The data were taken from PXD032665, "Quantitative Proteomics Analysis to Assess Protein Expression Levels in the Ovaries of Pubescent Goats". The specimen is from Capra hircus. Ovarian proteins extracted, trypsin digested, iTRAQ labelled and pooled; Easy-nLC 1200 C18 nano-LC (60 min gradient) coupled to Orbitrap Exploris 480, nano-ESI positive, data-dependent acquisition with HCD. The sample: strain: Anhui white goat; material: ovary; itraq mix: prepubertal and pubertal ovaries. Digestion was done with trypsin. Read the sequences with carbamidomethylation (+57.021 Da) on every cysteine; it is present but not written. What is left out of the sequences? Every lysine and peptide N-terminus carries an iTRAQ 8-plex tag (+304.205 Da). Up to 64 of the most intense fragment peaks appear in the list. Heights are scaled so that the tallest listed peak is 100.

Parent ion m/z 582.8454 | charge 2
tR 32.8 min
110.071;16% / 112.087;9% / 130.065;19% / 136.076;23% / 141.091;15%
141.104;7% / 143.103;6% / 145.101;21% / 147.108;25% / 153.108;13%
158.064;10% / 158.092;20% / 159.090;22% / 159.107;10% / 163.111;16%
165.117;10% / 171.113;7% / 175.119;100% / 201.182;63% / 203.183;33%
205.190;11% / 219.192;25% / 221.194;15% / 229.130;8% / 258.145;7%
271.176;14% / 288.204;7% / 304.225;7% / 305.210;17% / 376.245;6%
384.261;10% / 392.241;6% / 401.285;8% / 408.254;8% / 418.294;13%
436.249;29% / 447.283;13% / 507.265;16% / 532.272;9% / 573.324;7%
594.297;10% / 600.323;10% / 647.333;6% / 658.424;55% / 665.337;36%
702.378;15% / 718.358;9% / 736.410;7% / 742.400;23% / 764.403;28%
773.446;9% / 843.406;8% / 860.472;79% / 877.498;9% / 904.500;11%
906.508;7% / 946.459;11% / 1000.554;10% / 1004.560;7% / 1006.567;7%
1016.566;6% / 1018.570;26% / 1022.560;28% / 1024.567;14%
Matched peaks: y(1) = 175.119 | y(2) = 288.204 | y(3) = 401.285 | y(6) = 658.424 | y(7) = 773.446 | b(1) = 392.241 | b(2) = 507.265 | b(3) = 594.297 | b(4) = 665.337 | b(5) = 764.403 | b(6) = 877.498 | y(1)-NH3 = 158.092 | y(2)-NH3 = 271.176 | y(3)-NH3 = 384.261 | b(4)-H2O = 647.333 | a(5) = 736.410 | SAV internal = 258.145 | imm R-NH3 = 112.087 | intact tag = 305.210
Peptide: SDSAVLLR, probability 99%
Calculated monoisotopic mass: 1163.6817 Da; Error: -4.7 ppm; Explained intensity: 34%; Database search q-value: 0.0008; Observed mass: 1163.676 Da